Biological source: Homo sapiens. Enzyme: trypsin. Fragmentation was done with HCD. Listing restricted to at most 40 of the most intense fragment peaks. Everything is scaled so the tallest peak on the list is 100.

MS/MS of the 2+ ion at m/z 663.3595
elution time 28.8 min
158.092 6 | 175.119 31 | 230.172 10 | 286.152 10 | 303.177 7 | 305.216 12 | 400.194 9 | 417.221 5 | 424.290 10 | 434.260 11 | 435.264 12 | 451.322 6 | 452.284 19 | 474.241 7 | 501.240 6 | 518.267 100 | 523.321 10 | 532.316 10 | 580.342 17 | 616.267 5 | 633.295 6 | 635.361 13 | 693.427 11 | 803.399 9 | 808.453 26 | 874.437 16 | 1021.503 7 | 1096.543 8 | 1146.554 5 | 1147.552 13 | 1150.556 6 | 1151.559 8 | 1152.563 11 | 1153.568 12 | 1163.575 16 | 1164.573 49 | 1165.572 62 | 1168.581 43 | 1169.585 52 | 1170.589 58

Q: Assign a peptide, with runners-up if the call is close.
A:
1. [TMTpro]-FAGLDTNQR (0.99)

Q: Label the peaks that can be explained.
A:
| m/z | ion |
|---|---|
| 175.119 | y1 +R |
| 303.177 | y2 +Q |
| 417.221 | y3 +N |
| 518.267 | y4 +T |
| 633.295 | y5 +D |
| 803.399 | y7 +GL |
| 874.437 | y8 +A |
| 452.284 | b1 +[TMTpro]-F |
| 523.321 | b2 +A |
| 580.342 | b3 +G |
| 693.427 | b4 +L |
| 808.453 | b5 +D |
| 158.092 | y1-NH3 |
| 286.152 | y2-NH3 |
| 400.194 | y3-NH3 |
| 501.240 | y4-NH3 |
| 616.267 | y5-NH3 |
| 424.290 | a1 |
| 305.216 | whole tag |

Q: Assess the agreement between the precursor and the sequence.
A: Computed m/z 663.3603, giving -1.2 ppm error.

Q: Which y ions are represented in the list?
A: y1, y2, y3, y4, y5, y7 and y8.